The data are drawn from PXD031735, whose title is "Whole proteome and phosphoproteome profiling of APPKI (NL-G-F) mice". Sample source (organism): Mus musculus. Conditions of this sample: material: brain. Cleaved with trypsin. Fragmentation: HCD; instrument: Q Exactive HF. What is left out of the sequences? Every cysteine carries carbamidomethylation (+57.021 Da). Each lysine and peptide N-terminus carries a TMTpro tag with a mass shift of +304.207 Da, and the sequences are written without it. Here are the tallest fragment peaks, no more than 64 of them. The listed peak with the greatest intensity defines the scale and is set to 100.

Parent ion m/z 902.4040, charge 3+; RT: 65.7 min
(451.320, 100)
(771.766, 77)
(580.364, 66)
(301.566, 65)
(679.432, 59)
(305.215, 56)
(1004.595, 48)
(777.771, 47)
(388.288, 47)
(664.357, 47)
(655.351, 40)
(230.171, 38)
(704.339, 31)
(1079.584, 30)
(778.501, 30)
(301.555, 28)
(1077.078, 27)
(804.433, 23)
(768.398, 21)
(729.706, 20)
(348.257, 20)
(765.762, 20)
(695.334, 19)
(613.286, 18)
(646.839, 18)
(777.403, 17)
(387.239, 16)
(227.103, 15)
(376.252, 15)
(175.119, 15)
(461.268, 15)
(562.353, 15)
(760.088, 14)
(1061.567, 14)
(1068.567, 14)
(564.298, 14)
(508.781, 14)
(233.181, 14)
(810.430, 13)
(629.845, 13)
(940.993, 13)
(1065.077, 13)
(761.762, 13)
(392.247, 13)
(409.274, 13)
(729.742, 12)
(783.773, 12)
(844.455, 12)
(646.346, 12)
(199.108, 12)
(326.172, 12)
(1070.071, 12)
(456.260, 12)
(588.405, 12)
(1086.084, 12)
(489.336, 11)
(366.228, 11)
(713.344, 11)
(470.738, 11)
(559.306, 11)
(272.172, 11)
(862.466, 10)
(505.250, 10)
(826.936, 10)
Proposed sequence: SS(+79.97)RRS(+79.97)SS(+79.97)ELS(+79.97)PEVVEK
Estimated confidence: low
Runners-up: SS(+79.97)RRS(+79.97)S(+79.97)SELS(+79.97)PEVVEK (very low); SS(+79.97)RRS(+79.97)S(+79.97)S(+79.97)ELSPEVVEK (very low); S(+79.97)SRRS(+79.97)SS(+79.97)ELS(+79.97)PEVVEK (very low)
These differ only in where the modification sits.
Organism: Mus musculus | Precursor neutral mass: 2704.190 Da
Interpreted peaks for the leading candidate:
* 305.215 = whole tag
* 326.172 = internal-PEV
* 387.239 = b4-98^2
* 392.247 = b1
* 451.320 = y1
* 461.268 = b2-98
* 470.738 = b5-98^2
* 562.353 = y2-18
* 580.364 = y2
* 679.432 = y3
* 778.501 = y4
* 1004.595 = y6